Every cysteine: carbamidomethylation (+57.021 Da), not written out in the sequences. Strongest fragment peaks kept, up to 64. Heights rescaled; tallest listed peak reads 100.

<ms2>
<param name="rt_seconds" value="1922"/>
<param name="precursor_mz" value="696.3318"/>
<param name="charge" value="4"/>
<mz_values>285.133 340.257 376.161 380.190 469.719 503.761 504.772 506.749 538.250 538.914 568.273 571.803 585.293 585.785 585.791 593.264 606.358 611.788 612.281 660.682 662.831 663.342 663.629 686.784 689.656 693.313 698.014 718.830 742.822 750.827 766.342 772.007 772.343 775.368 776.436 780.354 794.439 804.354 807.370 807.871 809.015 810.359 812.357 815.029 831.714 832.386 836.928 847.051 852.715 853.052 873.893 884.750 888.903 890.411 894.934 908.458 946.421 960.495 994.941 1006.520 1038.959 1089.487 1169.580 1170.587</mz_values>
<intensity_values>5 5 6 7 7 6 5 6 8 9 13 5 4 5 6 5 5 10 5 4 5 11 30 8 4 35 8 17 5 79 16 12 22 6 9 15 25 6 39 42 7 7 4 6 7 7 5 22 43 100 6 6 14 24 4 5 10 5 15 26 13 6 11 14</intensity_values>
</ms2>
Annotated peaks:
* 663.342 = y6
* 469.719 = y8++ +QM[Oxidation]
* 538.250 = y9++ +H
* 611.788 = y10++ +F
* 693.313 = y11++ +Y
* 750.827 = y12++ +D
* 807.370 = y13++ +I
* 888.903 = y14++ +Y
* 946.421 = y15++ +D
* 994.941 = y16++ +P
* 663.629 = y16+++
* 772.007 = y19+++ +HTS
* 815.029 = y20+++ +E
* 852.715 = y21+++ +L
* 890.411 = y22+++ +I
* 340.257 = b3 +LIL
* 606.358 = b5 +EH
* 794.439 = b7 +TS
* 1006.520 = b9 +PD
* 503.761 = b9++
* 1169.580 = b10 +Y
* 585.293 = b10++
* 718.830 = y12-CH4SO++
* 775.368 = y13-CH4SO++
* 776.436 = b7-H2O
* 285.133 = internal-FH
* 380.190 = internal-LEH
* 585.791 = b10++ isotope
* 772.343 = y19+++ isotope
* 807.871 = y13++ isotope
* 853.052 = y21+++ isotope
* 1170.587 = b10 isotope
Proposed peptide: LILEHTSPDYIDYFHQM[Oxidation]SASDRK, 0.99
Formula: C123H184N32O40S; Calculated monoisotopic mass: 2781.3068 Da; Mass error: -3.1 ppm; Bond coverage: 15 of 22; Precursor neutral mass: 2781.298 Da; Stretches of unproven order: T6-S7, Q16-M17, S18-K23

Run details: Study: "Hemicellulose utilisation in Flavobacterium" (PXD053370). The biological material was derived from Flavobacterium sp. F52. Conditions of this sample: strain: DSM2064 (UW101); material: whole cells; medium: minimal A medium with xyloglucan. Proteins were subjected to digestion with trypsin. The experiment used Orbitrap Fusion as its mass spectrometer.